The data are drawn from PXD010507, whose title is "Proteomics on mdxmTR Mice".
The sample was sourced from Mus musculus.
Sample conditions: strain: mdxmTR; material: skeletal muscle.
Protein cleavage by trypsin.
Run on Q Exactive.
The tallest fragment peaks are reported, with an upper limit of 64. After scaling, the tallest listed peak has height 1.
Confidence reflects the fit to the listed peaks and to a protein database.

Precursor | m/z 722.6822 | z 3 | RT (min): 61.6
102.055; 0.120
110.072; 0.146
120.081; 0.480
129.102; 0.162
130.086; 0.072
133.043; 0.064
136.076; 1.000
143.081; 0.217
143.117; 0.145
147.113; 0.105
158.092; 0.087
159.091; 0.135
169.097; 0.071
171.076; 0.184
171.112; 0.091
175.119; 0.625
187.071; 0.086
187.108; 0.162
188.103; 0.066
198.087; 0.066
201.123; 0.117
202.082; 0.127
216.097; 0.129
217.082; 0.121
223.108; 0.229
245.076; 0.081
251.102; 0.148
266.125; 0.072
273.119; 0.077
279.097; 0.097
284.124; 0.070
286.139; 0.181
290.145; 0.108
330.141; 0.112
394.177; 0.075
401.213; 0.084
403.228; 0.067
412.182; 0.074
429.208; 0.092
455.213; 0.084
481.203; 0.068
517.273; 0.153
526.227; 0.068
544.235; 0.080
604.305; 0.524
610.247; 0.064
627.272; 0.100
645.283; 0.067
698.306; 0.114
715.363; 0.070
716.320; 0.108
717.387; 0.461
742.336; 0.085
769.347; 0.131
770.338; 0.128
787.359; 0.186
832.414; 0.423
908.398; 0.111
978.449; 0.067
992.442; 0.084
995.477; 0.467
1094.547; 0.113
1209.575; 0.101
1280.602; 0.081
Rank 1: [+57.0215]-GTGGVDTAAVADVYDISNIDR [55%] / other [45%]
Peaks accounted for: 136.076 imm. Y; 175.119 y1; 604.305 y5; 995.477 y8; 717.387 y6; 832.414 y7; 143.081 int AA; 787.359 b9; 286.139 int VAD; 517.273 y4; 251.102 int YD-CO; 143.117 int AV-CO; 769.347 b9-H2O; 216.097 b2; 202.082 int SN; 217.082 int DT; 201.123 int IS; 698.306 b8-H2O; 1094.547 y9; 330.141 b4; 290.145 y2; 716.320 b8; 1209.575 y10; 627.272 b7-H2O; 279.097 int YD; 429.208 b5; 171.112 int AV; 158.092 y1-NH3; 187.071 int AD; 401.213 a5; 1280.602 y11; 544.235 b6; 273.119 b3; 526.227 b6-H2O; 645.283 b7; 403.228 y3; 978.449 y8-NH3; 188.103 a2; 198.087 b2-H2O